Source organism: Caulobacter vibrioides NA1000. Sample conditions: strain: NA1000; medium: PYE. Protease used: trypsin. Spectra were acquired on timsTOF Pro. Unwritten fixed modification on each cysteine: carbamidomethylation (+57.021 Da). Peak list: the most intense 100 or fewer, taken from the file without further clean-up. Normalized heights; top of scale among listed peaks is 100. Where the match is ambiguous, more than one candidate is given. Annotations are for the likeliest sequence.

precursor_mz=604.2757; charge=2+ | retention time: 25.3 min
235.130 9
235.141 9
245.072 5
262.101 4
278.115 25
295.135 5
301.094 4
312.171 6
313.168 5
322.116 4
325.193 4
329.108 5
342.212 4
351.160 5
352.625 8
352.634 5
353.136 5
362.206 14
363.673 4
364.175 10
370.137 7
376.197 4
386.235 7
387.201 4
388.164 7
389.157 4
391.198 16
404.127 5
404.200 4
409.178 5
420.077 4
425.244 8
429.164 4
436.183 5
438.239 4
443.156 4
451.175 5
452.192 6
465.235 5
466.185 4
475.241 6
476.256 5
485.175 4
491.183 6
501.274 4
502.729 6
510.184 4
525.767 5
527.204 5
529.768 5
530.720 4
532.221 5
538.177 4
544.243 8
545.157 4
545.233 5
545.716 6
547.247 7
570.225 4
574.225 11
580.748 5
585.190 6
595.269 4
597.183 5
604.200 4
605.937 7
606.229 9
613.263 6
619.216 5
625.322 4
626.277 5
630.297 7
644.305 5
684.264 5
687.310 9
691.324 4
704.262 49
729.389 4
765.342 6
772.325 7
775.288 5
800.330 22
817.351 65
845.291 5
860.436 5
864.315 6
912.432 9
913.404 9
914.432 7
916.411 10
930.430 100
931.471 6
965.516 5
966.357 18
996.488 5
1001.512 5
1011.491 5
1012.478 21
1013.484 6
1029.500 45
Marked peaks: 278.115 is y2, 391.198 is y3, 544.243 is b5, 704.262 is b6, 352.634 is b6^2, 817.351 is b7, 409.178 is b7^2, 930.430 is b8, 1029.500 is b9, 527.204 is b5-NH3, 800.330 is b7-NH3, 912.432 is b8-H2O, 913.404 is b8-NH3, 1011.491 is b9-H2O, 1012.478 is b9-NH3, 595.269 is p-H2O^2, 387.201 is int(CII), 388.164 is int(NCI), 353.136 is b6^2 isotope, 1013.484 is b9-NH3 isotope
Shortlist:
1) DKADNCIIVC - 95%
Molecular formula: C48H82N14O18S2
Monoisotopic mass: 1206.5373 Da
Precursor mass error: -0.4 ppm
Source protein: Carbamoyl phosphate synthase large chain (carB, Q9A4D6)
Specificity: one end was not made by the enzyme
Order taken from the database: D1-N5